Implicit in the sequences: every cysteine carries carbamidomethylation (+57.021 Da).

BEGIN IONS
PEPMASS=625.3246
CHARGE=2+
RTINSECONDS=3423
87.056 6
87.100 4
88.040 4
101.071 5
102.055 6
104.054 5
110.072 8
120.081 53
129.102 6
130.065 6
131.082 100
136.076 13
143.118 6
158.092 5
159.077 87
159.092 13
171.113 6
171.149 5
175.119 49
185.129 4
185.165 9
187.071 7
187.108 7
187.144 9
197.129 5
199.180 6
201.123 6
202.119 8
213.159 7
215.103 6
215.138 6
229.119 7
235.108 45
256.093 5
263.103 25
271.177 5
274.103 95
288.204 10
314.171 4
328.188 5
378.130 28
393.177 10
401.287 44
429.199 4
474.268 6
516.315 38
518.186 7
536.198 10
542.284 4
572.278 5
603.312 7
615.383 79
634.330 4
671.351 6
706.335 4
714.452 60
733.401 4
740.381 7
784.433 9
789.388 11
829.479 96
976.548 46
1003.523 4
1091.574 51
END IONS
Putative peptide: SADFDVVDLIR
Certainty: 99%
Could also be: none
Formula: C55H88N14O19
Calculated mass: 1248.6350 Da
Precursor mass error: -0.3 ppm
Matched intensity: 82%
Bond coverage: 9 of 10
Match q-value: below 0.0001
From protein: Thymidine phosphorylase (deoA, Q0RRG3)
Position in protein: 2-12
Taxon: Frankia alni
Neutral mass: 1248.635 Da
Order not shown by the fragments: S1-A2
Peak labels: [(88.04, "D immonium"), (120.08, "F immonium"), (131.08, "a_2"), (158.09, "y_1-NH3"), (159.08, "b_2"), (175.12, "y_1"), (187.07, "internal AD"), (187.11, "internal DV-CO"), (201.12, "internal DL-CO"), (215.10, "internal DV"), (229.12, "internal DL"), (235.11, "internal DF-CO"), (256.09, "b_3-H2O"), (263.10, "internal DF"), (271.18, "y_2-NH3"), (274.10, "b_3"), (288.20, "y_2"), (314.17, "internal DVV"), (328.19, "internal VDL"), (378.13, "internal DFD"), (401.29, "y_3"), (429.20, "internal DVVD"), (516.32, "y_4"), (518.19, "b_5-H2O"), (536.20, "b_5"), (615.38, "y_5"), (714.45, "y_6"), (829.48, "y_7"), (976.55, "y_8"), (1091.57, "y_9")]

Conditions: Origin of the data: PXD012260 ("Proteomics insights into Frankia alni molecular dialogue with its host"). Sample species: Frankia alni ACN14a. Sample conditions: strain: ACN14a. The protease here was trypsin. Instrument of acquisition: Q Exactive.